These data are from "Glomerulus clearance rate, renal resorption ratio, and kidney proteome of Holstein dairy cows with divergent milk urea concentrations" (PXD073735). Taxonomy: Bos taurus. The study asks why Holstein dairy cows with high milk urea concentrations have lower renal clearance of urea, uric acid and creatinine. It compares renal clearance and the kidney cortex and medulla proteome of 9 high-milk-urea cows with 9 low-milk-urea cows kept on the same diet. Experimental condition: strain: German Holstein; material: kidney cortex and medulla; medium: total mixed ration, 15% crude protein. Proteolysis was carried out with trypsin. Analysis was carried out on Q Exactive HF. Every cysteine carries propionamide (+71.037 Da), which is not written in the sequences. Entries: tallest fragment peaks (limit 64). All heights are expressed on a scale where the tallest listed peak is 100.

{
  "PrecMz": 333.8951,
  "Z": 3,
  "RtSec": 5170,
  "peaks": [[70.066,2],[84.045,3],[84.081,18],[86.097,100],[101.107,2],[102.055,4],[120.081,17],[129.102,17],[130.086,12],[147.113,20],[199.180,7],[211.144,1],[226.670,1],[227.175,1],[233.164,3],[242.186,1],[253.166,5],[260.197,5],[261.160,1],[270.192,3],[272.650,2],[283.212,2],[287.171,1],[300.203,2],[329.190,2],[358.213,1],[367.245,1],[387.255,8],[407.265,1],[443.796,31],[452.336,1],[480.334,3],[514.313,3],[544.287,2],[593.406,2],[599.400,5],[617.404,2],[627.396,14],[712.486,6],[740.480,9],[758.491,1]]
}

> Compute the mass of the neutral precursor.
It comes to 998.663 Da, via (m/z − 1.00728) × 3.

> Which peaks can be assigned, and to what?
86.10 Imm-L/I | 443.80 y7++ | 147.11 y1 | 84.08 Imm-K-NH3 | 129.10 y1-H2O | 120.08 Imm-F | 130.09 y1-NH3 | 740.48 b6 | 387.26 y6++ | 199.18 a2 | 712.49 a6 | 260.20 y2 | 233.16 int LF-CO | 270.19 int IR | 514.31 int RPLF | 617.40 y5 | 70.07 Imm-P | 101.11 Imm-K | 358.21 int PLF | 407.27 y3 | 367.25 int IRP | 211.14 int PL | 242.19 y2-H2O | 227.18 b2 | 261.16 int LF

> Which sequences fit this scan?
1. IIRPLFLK: very high, 99%

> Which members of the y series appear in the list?
y1, y2, y3, y5, y6 and y7.

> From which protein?
Receptor expression-enhancing protein 6 (REEP6, Q32LG5), residues 139 to 146; number of other genes with the same peptide: 1.

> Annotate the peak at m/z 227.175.
mz=227.175; ion=b2; description=the first 2 residues (II), charge 1+

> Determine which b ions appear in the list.
b2 and b6.